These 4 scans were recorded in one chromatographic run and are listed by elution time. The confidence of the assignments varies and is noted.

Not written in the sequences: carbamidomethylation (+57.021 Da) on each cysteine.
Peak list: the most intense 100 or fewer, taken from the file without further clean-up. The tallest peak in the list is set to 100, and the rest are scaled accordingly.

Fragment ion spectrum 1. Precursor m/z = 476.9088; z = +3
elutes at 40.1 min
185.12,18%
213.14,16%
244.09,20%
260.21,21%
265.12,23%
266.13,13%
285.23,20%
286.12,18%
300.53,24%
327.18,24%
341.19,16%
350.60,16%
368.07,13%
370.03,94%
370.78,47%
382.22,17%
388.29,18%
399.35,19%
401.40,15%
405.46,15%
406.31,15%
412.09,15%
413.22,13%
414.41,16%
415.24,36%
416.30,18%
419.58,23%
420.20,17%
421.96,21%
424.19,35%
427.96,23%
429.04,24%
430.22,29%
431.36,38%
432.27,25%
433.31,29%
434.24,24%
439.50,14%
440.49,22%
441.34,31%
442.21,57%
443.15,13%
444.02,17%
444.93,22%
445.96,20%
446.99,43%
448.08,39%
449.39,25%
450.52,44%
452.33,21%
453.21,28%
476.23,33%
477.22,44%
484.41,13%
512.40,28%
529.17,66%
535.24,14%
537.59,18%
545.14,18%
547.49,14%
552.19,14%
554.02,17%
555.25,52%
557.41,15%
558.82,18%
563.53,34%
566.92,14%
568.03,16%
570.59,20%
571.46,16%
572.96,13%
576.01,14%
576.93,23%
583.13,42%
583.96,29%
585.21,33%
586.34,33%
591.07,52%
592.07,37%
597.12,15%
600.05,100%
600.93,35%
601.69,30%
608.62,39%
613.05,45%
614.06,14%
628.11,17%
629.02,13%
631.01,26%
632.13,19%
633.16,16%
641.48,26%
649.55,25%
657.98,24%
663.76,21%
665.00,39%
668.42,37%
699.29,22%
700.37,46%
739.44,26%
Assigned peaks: b5 (529.17), y6 (700.37), y8++ (450.52), y11++ (608.62), y7++ (415.24), y5 (586.34), b11++ (585.21), b3 (327.18), y2 (260.21), a2 (185.12), y6++ (350.60), b2 (213.14)
Candidate: VLNMAAENN(deam)PNIK (confidence 60%) / VLNMAAENNPN(deam)IK (confidence 25%) / VLNMAAEN(deam)NPNIK (confidence 10%)
These differ only in where the modification sits.
Precursor neutral mass: 1427.705 Da

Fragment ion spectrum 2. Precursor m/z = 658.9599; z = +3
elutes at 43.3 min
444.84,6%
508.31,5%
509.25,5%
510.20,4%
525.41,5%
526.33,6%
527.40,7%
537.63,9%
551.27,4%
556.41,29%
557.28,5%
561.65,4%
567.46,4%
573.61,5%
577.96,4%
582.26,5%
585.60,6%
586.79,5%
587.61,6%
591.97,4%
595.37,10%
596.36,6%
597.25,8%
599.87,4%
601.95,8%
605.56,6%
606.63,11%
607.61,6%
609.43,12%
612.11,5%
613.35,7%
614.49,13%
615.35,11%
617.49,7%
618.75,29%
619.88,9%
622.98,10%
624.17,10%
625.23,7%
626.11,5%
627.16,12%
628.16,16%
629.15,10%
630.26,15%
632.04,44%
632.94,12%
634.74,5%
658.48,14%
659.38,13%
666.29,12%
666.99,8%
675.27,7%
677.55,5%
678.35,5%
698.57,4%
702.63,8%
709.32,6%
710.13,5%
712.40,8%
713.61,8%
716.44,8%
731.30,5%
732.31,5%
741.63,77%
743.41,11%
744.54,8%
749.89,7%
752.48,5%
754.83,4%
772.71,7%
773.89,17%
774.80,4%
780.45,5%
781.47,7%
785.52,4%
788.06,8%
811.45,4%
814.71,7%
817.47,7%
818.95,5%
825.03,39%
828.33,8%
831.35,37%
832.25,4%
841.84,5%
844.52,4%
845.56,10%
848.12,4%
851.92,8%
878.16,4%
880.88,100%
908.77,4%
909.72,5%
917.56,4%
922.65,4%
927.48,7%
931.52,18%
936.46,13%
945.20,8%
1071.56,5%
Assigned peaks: y16++ (880.88), b12++ (632.04), y15++ (831.35), y4 (556.41), y17++ (931.52), y14++ (773.89), y11++ (609.43), y6 (712.40), y5 (613.35), y4 isotope (557.28)
Candidate: LTVDDDVAEGTM(ox)VGDHT(fo)R (confidence 85%)
Calculated monoisotopic mass: 1973.8637 Da | Share of listed intensity explained: 27% | Bond coverage: 8 of 17 | Precursor neutral mass: 1973.858 Da

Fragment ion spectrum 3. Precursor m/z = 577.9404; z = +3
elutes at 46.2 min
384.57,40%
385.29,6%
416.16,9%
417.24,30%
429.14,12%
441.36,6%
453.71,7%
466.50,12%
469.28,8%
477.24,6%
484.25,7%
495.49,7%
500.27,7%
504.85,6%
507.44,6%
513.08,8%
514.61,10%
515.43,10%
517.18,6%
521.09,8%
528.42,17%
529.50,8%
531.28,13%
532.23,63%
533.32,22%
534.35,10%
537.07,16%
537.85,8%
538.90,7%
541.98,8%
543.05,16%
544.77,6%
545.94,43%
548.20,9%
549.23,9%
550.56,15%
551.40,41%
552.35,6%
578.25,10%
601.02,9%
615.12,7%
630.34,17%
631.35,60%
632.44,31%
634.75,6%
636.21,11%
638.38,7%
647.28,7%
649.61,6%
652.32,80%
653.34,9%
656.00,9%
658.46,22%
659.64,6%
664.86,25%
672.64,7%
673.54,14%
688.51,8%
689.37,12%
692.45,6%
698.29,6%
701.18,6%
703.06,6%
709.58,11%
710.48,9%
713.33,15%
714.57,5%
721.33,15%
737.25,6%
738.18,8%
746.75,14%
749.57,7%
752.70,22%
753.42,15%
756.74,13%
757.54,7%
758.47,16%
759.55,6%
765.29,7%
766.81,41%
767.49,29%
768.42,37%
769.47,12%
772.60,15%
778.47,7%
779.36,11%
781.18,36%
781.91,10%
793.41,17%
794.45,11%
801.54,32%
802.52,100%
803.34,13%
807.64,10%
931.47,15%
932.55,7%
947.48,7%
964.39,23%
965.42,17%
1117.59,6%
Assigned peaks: y13++ (802.52), y10++ (652.32), y4 (532.23), y5 (631.35), y12++ (766.81), b9++ (551.40), y6 (768.42), y5 isotope (632.44), y3 (417.24), b8 (964.39), y4 isotope (533.32), b11++ (658.46), b8 isotope (965.42), y7 (931.47), y7++ (466.50), y6 isotope (769.47), b4 (429.14), b13++ (779.36), b10++ (601.02), y7 isotope (932.55), y8 (1117.59)
Candidate: KANDGEWYHVDIQ(deam)R (confidence 98%)
Calculated monoisotopic mass: 1730.8012 Da | Share of listed intensity explained: 42% | Bond coverage: 10 of 13 | Precursor neutral mass: 1730.799 Da

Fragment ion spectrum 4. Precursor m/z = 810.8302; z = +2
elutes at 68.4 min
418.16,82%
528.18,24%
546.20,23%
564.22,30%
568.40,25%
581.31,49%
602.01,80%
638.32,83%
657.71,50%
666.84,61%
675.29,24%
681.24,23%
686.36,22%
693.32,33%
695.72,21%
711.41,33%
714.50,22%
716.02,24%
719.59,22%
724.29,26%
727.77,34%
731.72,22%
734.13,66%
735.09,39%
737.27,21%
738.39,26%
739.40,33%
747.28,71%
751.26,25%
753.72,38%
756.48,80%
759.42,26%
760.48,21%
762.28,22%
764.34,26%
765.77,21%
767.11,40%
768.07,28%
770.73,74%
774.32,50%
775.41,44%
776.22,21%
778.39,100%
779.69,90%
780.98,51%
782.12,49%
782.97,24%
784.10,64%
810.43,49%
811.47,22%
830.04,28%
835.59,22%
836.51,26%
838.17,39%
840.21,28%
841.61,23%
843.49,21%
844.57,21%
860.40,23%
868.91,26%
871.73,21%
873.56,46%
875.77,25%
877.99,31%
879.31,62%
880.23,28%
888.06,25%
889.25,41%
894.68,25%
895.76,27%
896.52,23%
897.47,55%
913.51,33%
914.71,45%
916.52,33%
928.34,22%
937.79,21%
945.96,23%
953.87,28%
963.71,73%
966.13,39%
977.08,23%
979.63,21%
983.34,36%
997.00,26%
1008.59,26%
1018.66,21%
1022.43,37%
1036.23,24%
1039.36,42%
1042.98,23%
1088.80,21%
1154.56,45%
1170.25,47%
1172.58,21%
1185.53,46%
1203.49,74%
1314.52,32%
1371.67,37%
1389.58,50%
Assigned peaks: y5 (638.32), y3 (418.16), b10 (1203.49), y11++ (666.84), y8 (897.47), b11 (1389.58), y4 (581.31), b9-H2O (1022.43), b8 (983.34), y6 (739.40), b4 (564.22), b5 (724.29), b4-H2O (546.20), y10 (1172.58)
Candidate: (fo)-FICDCTGTGYWGR (confidence 85%)
Calculated monoisotopic mass: 1619.6497 Da | Share of listed intensity explained: 18% | Bond coverage: 9 of 12 | Precursor neutral mass: 1619.646 Da

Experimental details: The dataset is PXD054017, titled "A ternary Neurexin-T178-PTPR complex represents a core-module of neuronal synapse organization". The study's record names Mus musculus and Rattus norvegicus. Sample details: material: brain membrane fraction; treatment: affinity purification with anti-NRX3; method: Orbitrap Elite, CID top10. The digest was prepared with trypsin. Precursors were fragmented using CID. Expect fragment mass errors of up to 0.5 m/z.